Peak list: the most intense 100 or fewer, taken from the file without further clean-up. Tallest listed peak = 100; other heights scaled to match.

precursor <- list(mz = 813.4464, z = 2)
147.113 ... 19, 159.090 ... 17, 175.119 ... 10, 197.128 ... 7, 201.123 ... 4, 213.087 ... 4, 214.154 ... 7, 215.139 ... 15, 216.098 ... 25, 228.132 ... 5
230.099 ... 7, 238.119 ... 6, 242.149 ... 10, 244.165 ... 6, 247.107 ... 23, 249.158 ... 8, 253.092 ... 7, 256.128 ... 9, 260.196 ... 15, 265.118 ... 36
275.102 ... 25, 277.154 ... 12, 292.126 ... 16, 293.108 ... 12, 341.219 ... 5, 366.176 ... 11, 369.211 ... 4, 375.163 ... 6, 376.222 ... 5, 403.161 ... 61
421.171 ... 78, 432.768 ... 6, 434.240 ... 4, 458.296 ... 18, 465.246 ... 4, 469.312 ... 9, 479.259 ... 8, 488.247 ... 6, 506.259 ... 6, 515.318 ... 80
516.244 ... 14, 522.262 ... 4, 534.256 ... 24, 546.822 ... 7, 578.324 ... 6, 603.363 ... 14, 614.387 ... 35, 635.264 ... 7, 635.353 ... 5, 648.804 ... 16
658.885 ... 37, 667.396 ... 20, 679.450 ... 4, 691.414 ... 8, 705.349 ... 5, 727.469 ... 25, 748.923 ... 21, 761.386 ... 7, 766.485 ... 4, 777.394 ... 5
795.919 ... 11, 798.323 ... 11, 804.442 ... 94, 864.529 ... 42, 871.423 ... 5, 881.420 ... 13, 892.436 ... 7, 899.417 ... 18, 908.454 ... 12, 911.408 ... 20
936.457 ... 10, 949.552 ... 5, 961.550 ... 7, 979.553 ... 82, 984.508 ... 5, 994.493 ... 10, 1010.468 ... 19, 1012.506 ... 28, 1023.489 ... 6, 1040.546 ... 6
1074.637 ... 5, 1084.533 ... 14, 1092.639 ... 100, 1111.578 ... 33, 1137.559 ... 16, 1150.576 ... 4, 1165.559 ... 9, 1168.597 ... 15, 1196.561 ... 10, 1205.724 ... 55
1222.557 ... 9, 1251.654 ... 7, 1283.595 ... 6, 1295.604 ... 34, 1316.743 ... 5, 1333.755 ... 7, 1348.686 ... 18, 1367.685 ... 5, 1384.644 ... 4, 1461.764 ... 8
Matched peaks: y10 1092.639; prec-18^2+ 804.442; y9 979.553; y5 515.318; b3 421.171; b3-18 403.161; y11 1205.724; y8 864.529; y12-17^2+ 658.885; a2 265.118; y6 614.387; b9 1111.578; b8 1012.506; y7 727.469; b2-18 275.102; b4 534.256; y13^2+ 748.923; y12^2+ 667.396; y1 147.113; b7 899.417; b12-18 1348.686; y4 458.296; internal YQ 292.126; internal TL 215.139; b10 1168.597; y2 260.196; y11^2+ 603.363; b4-18 516.244; b7-18 881.420; internal IDH 366.176; b8-18 994.493; internal QI 242.149; internal GPT 256.128; b13-18 1461.764; internal IIDH 479.259; y10^2+ 546.822; internal DH 253.092; internal QI-28 214.154; y9-18 961.550; internal TL-18 197.128; y8^2+ 432.768; internal GPT-18 238.119; a4 506.259; y12-17 1316.743; a8 984.508; y10-18 1074.637; a7 871.423; internal DHLV 465.246; b10-18 1150.576; internal GPTL 369.211
Top hit: EYQIIDHLVGPTLK (99%)
Chemical formula: C75H120N18O22
Calculated monoisotopic mass: 1624.8825 Da
Mass error: -2.6 ppm
Bond coverage: 12 of 13
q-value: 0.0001
Precursor neutral mass: 1624.878 Da

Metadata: The specimen is from Arabidopsis thaliana. Sample details: strain: PSB-D; material: cell suspension culture. For digestion, trypsin was used. Measurements were performed with Q Exactive as the instrument.